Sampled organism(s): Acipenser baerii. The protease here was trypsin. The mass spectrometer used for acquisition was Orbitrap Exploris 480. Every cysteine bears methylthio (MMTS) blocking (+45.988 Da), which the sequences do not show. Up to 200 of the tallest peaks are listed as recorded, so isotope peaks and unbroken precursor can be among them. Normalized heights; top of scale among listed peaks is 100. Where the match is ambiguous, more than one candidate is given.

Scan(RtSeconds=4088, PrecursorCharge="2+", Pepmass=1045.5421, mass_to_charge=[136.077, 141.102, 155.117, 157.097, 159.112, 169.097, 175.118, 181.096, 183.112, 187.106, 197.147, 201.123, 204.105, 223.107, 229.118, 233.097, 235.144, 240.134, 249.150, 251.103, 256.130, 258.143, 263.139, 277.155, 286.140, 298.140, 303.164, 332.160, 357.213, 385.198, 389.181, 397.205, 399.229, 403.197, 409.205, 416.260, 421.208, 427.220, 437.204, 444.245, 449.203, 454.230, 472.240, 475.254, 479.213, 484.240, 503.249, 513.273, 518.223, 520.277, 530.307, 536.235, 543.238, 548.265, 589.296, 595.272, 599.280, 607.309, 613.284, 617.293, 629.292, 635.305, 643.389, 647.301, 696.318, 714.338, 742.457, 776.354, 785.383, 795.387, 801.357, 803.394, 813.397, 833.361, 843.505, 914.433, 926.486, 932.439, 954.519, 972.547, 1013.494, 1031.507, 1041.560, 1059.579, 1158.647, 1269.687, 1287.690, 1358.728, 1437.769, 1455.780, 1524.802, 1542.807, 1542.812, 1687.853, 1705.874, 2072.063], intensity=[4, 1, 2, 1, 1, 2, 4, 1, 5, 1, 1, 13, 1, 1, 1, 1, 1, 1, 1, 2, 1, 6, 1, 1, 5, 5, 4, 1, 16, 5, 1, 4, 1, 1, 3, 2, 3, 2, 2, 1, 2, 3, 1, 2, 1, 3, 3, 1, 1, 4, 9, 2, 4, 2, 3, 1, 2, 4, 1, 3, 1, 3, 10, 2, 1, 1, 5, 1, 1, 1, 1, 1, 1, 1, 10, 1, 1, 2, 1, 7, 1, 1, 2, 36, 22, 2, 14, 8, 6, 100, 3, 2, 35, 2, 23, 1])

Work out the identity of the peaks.
m/z 175.118: y1 +R
m/z 416.260: y3 +IQ
m/z 530.307: y4 +N
m/z 643.389: y5 +I
m/z 742.457: y6 +V
m/z 843.505: y7 +T
m/z 972.547: y8 +E
m/z 1059.579: y9 +S
m/z 1158.647: y10 +V
m/z 1287.690: y11 +E
m/z 1358.728: y12 +A
m/z 1455.780: y13 +P
m/z 1542.812: y14 +S
m/z 1705.874: y15 +Y
m/z 157.097: b2 +VG
m/z 635.305: b6
m/z 803.394: b8 +PA
m/z 932.439: b9 +E
m/z 1031.507: b10 +V
m/z 513.273: y4-NH3
m/z 1041.560: y9-H2O
m/z 1269.687: y11-H2O
m/z 1437.769: y13-H2O
m/z 1524.802: y14-H2O
m/z 1687.853: y15-H2O
m/z 617.293: b6-H2O
m/z 785.383: b8-H2O
m/z 914.433: b9-H2O
m/z 1013.494: b10-H2O
m/z 607.309: a6
m/z 141.102: PA-CO internal
m/z 159.112: VS-CO internal
m/z 169.097: PA internal
m/z 183.112: TV-H2O internal
m/z 187.106: VS internal
m/z 201.123: TV internal
m/z 223.107: YS-CO internal
m/z 229.118: N(+0.98)I internal
m/z 251.103: YS internal
m/z 256.130: SPA internal
m/z 277.155: IY internal
m/z 286.140: GN(+0.98)I internal
m/z 298.140: PAE internal
m/z 449.203: GN(+0.98)IY internal
m/z 479.213: N(+0.98)IYS internal
m/z 484.240: PAEVS internal
m/z 613.284: PAEVSE internal
m/z 136.077: imm Y

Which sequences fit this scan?
VGN(+0.98)IYSPAEVSETVINIQR, probability 95%

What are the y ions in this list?
y1, y3, y4, y5, y6, y7, y8, y9, y10, y11, y12, y13, y14 and y15.

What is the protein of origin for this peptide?
Guanylate cyclase (EOD39_8564, A0A662YZ26, Acipenser ruthenus), residues 1397 to 1415; the same sequence is also encoded elsewhere (other genes: 1).

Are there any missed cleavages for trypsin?
No, none.